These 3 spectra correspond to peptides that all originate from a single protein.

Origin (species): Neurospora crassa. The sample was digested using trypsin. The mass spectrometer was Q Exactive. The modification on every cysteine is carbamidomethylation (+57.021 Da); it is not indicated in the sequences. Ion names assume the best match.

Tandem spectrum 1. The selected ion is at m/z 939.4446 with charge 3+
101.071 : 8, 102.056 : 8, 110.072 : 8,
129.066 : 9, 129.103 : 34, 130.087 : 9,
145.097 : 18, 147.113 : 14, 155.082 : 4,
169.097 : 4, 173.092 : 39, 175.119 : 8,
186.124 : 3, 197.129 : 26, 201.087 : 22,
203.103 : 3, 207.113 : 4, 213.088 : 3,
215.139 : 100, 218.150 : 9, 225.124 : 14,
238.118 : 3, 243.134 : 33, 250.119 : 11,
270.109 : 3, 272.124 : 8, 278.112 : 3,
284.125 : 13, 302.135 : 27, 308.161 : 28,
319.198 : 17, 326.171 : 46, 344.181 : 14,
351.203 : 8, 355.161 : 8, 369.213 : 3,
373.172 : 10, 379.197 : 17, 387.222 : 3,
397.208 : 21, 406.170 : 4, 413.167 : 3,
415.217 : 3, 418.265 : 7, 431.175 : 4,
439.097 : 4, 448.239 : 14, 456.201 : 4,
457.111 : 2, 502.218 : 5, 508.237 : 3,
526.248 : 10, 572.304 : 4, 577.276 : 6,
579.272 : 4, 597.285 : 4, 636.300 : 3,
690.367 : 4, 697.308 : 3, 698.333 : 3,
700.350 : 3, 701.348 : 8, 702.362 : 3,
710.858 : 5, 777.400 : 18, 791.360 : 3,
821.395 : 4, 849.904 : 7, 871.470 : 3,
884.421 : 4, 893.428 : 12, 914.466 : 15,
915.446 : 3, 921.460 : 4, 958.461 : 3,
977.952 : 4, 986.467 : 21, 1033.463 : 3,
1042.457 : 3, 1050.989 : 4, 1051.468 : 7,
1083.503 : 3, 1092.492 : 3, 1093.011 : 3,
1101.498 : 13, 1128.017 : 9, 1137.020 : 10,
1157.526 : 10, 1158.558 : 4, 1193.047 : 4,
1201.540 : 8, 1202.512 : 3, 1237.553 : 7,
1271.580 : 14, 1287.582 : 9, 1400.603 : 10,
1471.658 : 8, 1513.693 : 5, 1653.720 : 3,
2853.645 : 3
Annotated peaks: y1 +K = 147.113; y2 +A = 218.150; y3 +T = 319.198; y4 +E = 448.239; y5 +E = 577.276; y6 +L = 690.367; y7 +S = 777.400; y8 +H = 914.466; y11 +GGE = 1157.526; y11++ = 579.272; y12 +N = 1271.580; y12++ = 636.300; y13 +E = 1400.603; y14 +L = 1513.693; y15++ +K = 821.395; y16++ +G = 849.904; y17++ +S = 893.428; y19++ +GE = 986.467; y20++ +E = 1050.989; y21++ +T = 1101.498; y22++ +A = 1137.020; y23++ +E = 1201.540; y25++ +TA = 1287.582; b2 +EI = 243.134; b3 +T = 344.181; b4 +A = 415.217; y1-H2O = 129.103; y1-NH3 = 130.087; y10-NH3 = 1083.503; y17-H2O++ = 884.421; y19-NH3++ = 977.952; y20-NH3++ = 1042.457; y21-H2O++ = 1092.492; y21-NH3++ = 1093.011; y22-H2O++ = 1128.017; y23-NH3++ = 1193.047; b2-H2O = 225.124; b3-H2O = 326.171; b4-H2O = 397.208; b5-H2O = 526.248; b6-H2O = 597.285; b7-H2O = 698.333; a1 = 102.056; a2 = 215.139; a4 = 387.222; internal-TA-CO = 145.097; internal-TA-H2O = 155.082; internal-TA = 173.092; internal-GK = 186.124; internal-AE = 201.087; internal-AEA = 272.124; internal-TAE-H2O = 284.125; internal-TAE = 302.135; internal-TAEA = 373.172; internal-EATE = 431.175; H immonium = 110.072
Sequence: EITAEATEGESGKLENGGEHSLEETAK
P(correct): 99%

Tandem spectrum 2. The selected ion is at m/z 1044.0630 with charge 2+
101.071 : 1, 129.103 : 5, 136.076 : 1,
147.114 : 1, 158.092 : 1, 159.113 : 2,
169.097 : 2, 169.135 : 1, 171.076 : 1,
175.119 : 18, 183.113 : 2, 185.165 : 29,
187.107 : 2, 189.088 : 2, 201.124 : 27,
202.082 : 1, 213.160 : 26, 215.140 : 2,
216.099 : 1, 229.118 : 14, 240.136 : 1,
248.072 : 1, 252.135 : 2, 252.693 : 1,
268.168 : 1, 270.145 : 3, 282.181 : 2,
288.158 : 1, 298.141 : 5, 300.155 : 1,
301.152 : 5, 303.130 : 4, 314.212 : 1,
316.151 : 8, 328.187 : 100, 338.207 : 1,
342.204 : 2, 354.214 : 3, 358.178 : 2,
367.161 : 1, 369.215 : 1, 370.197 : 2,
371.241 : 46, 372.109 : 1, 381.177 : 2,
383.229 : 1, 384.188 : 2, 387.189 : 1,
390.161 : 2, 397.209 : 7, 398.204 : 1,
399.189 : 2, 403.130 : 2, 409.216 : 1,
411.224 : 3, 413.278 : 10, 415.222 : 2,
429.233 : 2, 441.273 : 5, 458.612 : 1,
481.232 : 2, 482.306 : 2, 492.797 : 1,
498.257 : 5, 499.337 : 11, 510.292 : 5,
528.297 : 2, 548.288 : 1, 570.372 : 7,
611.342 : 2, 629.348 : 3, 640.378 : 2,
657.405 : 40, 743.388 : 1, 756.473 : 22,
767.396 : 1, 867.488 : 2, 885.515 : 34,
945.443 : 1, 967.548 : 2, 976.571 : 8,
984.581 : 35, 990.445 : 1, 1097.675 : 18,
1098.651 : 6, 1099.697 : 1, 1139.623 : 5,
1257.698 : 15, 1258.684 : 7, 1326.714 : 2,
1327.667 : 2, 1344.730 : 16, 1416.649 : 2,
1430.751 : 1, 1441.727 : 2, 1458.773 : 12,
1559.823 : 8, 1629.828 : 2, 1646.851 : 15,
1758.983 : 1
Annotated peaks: y1 +R = 175.119; y3 +PV = 371.241; y4 +K = 499.337; y5 +A = 570.372; y6 +S = 657.405; y7 +V = 756.473; y8 +E = 885.515; y9 +V = 984.581; y9++ = 492.797; y10 +I = 1097.675; y11 +C = 1257.698; y12 +S = 1344.730; y13 +N = 1458.773; y14 +T = 1559.823; y15 +S = 1646.851; b2 +VL = 213.160; b3 +D = 328.187; b4 +I = 441.273; b6 +ST = 629.348; b7 +N = 743.388; y1-NH3 = 158.092; y3-NH3 = 354.214; y4-NH3 = 482.306; y6-NH3 = 640.378; y9-NH3 = 967.548; y12-H2O = 1326.714; y15-NH3 = 1629.828; b5-H2O = 510.292; b6-H2O = 611.342; a2 = 185.165; a4 = 413.278; internal-VS-CO = 159.113; internal-VS-H2O = 169.097; internal-ST-H2O = 171.076; internal-IS-H2O = 183.113; internal-VS = 187.107; internal-ST = 189.088; internal-IS = 201.124; internal-NS = 202.082; internal-TN = 216.099; internal-LD = 229.118; internal-SC = 248.072; internal-DIS-H2O = 298.141; internal-STN = 303.130; internal-DIS = 316.151; internal-LDI = 342.204; internal-EVSA = 387.189; internal-STNS = 390.161; internal-VEVS = 415.222; internal-LDIS = 429.233
Sequence: VLDISTNSCIVEVSAKPVR
P(correct): 99%

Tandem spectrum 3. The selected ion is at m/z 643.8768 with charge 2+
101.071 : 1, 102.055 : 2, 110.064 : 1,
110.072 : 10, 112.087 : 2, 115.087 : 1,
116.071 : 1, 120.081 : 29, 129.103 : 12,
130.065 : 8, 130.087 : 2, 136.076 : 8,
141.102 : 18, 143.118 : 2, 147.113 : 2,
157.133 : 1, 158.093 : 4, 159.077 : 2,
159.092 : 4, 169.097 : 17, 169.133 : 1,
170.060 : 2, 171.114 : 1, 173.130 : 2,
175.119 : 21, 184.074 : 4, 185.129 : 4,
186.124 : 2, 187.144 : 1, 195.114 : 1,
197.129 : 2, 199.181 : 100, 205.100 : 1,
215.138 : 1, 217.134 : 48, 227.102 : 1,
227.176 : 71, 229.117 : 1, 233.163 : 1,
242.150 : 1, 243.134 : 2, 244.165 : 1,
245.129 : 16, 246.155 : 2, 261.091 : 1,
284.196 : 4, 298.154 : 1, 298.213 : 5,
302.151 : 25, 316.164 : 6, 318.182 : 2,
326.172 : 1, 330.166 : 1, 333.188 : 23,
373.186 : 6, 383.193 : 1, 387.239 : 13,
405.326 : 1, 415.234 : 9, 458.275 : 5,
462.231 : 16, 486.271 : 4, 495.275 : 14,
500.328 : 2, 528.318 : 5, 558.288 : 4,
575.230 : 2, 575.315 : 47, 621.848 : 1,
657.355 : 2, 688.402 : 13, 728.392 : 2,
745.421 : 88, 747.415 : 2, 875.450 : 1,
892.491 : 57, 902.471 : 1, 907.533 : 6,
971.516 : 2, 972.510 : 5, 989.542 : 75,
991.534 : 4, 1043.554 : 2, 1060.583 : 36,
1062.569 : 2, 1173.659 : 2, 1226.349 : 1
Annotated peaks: y1 +R = 175.119; y2 +A = 246.155; y3 +S = 333.188; y4 +E = 462.231; y5 +L = 575.315; y6 +I = 688.402; y7 +G = 745.421; y8 +F = 892.491; y9 +P = 989.542; y9++ = 495.275; y10 +A = 1060.583; y11 +I = 1173.659; b2 +LI = 227.176; b3 +A = 298.213; y1-NH3 = 158.093; y3-NH3 = 316.164; y5-NH3 = 558.288; y7-NH3 = 728.392; y9-NH3 = 972.510; y9-H2O++ = 486.271; y10-NH3 = 1043.554; a2 = 199.181; internal-AP-CO = 141.102; internal-GI-CO = 143.118; internal-IA-CO = 157.133; internal-SA = 159.077; internal-AP = 169.097; internal-GI = 171.114; internal-IA = 185.129; internal-LE-CO = 215.138; internal-PF-CO = 217.134; internal-LE = 243.134; internal-PF = 245.129; internal-GIL = 284.196; internal-PFG = 302.151; internal-FGI = 318.182; internal-LES = 330.166; internal-APFG = 373.186; internal-PFGI = 415.234; internal-PFGIL = 528.318; E immonium = 102.055; R-NH3 immonium = 112.087; F immonium = 120.081
Sequence: LIAPFGILESAR
P(correct): 99%

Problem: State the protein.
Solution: Acetolactate synthase small subunit (ilv-4, Q1K5I3).

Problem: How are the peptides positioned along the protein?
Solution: EITAEATEGESGKLENGGEHSLEETAK (199-225), VLDISTNSCIVEVSAKPVR (259-277), LIAPFGILESAR (284-295).

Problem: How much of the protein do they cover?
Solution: Coverage = 58/330 residues = 18%.